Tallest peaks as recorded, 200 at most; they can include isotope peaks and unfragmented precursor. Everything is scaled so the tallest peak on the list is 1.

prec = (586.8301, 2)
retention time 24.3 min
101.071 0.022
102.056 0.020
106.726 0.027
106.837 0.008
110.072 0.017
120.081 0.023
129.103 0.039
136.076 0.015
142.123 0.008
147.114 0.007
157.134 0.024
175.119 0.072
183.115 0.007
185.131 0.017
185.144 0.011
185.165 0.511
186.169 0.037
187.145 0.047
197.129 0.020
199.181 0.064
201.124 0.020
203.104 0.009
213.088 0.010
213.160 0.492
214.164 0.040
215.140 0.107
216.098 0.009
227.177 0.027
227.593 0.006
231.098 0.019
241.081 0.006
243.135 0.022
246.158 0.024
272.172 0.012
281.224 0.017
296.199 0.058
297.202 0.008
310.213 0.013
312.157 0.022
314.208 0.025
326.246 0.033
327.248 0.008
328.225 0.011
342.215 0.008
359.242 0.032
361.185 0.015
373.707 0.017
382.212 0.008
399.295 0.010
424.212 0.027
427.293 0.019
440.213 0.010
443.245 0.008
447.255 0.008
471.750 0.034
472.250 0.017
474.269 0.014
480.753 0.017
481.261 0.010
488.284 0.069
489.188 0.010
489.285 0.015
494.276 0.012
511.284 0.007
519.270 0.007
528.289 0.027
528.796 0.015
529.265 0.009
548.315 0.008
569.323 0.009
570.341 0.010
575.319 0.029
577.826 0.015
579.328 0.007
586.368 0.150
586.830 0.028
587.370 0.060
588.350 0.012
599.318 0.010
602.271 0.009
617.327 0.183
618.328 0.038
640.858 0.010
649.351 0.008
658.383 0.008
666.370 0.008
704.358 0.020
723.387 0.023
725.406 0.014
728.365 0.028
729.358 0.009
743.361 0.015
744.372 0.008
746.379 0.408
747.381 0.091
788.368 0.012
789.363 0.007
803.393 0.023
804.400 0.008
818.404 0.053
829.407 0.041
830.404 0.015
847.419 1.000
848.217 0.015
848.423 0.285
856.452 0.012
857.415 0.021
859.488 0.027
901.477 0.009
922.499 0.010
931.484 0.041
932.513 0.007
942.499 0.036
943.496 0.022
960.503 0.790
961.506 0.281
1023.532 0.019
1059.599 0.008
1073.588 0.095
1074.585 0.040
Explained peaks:
175.119 y1 +R
246.158 y2 +A
359.242 y3 +I
488.284 y4 +E
617.327 y5 +E
847.419 y7 +TE
424.212 y7++
960.503 y8 +I
480.753 y8++
1073.588 y9 +L
213.160 b2 +VL
326.246 b3 +I
427.293 b4 +T
342.215 y3-NH3
599.318 y5-H2O
728.365 y6-H2O
829.407 y7-H2O
942.499 y8-H2O
471.750 y8-H2O++
528.289 y9-H2O++
185.165 a2
577.826 prec-H2O++
586.830 prec++
157.134 internal IA-CO
185.131 internal IA
187.145 internal IT-CO
197.129 internal IT-H2O
199.181 internal LI-CO
203.104 internal TE-CO
213.088 internal TE-H2O
215.140 internal IT
227.177 internal LI
231.098 internal TE
243.135 internal EI
310.213 internal LIT-H2O
328.225 internal LIT
489.188 internal TEEE
102.056 imm E
186.169 a2 13C
214.164 b2 13C
327.248 b3 13C
472.250 y8-H2O++ 13C
489.285 y4 13C
528.796 y9-H2O++ 13C
618.328 y5 13C
830.404 y7-H2O 13C
848.423 y7 13C
943.496 y8-H2O 13C
961.506 y8 13C
1074.585 y9 13C
What it could be:
  VLITEEEIAR	99%
Molecular formula: C51H89N13O18 | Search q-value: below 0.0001 | Protein: Hypoxanthine phosphoribosyltransferase (SAMN02745219_02441, A0A1M6IW22) | Protein positions: 8-17 | Neutral mass: 1171.646 Da | Residues the ladder does not order: none

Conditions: Sample species: Desulfofundulus sp. TPOSR. Recorded for this sample: strain: TPOSR (DSM 110707); genome: GCF_011393055.1; material: cells; treatment: lactate (20 mM) as electron donor; time: mid-exponential phase. The proteins were cleaved with trypsin. Fragmentation by HCD; spectra measured on Orbitrap Exploris 480.